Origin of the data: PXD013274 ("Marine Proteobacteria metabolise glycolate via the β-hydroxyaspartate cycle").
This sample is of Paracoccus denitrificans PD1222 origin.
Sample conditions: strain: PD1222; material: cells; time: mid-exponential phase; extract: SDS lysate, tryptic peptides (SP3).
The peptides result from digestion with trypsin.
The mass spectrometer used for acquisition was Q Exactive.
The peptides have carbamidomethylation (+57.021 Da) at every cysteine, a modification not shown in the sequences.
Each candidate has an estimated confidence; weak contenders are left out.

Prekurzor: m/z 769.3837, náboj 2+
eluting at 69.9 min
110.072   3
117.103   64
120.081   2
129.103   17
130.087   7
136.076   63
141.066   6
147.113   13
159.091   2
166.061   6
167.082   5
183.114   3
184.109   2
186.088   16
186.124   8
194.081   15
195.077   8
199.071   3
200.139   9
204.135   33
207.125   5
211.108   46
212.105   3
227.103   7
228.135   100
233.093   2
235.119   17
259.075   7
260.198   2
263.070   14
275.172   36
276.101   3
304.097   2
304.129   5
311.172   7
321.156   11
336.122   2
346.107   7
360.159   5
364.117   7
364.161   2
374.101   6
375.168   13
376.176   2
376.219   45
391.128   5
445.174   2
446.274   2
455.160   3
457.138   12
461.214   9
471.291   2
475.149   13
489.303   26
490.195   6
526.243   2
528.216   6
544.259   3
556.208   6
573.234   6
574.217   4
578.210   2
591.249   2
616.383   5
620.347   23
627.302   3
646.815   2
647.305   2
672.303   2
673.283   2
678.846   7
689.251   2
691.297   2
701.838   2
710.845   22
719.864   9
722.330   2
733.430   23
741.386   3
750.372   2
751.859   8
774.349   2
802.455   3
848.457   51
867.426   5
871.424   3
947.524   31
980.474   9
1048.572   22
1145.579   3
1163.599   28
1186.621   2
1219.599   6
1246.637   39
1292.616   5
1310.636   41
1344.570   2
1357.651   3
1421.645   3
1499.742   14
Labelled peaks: 147.113: y1 +K, 204.135: y2 +G, 275.172: y3 +A, 376.219: y4 +T, 489.303: y5 +L, 620.347: y6 +M, 733.430: y7 +L, 848.457: y8 +D, 947.524: y9 +V, 1048.572: y10 +T, 1163.599: y11 +D, 1310.636: y12 +M[+15.9949], 228.135: b2 +VQ, 375.168: b3 +M[+15.9949], 490.195: b4 +D, 591.249: b5 +T, 129.103: y1-H2O, 130.087: y1-NH3, 186.124: y2-H2O, 471.291: y5-H2O, 1145.579: y11-H2O, 1246.637: y12-CH4SO, 1292.616: y12-H2O, 646.815: y12-H2O++, 647.305: y12-NH3++, 710.845: y13-H2O++, 211.108: b2-NH3, 311.172: b3-CH4SO, 573.234: b5-H2O, 574.217: b5-NH3, 672.303: b6-H2O, 673.283: b6-NH3, 200.139: a2, 263.070: internal M[+15.9949]D, 276.101: internal QM[+15.9949], 346.107: internal M[+15.9949]DT-H2O, 360.159: internal DLM, 364.117: internal M[+15.9949]DT, 391.128: internal QM[+15.9949]D
Plausible peptides:
- VQM[+15.9949]DTVDLMLTAGK (very high, 99%)
PTMs: oxidation on M3
Elemental formula: C64H112N16O23S2
Calculated monoisotopic mass: 1536.7528 Da
Species: Paracoccus denitrificans
Observed mass: 1536.753 Da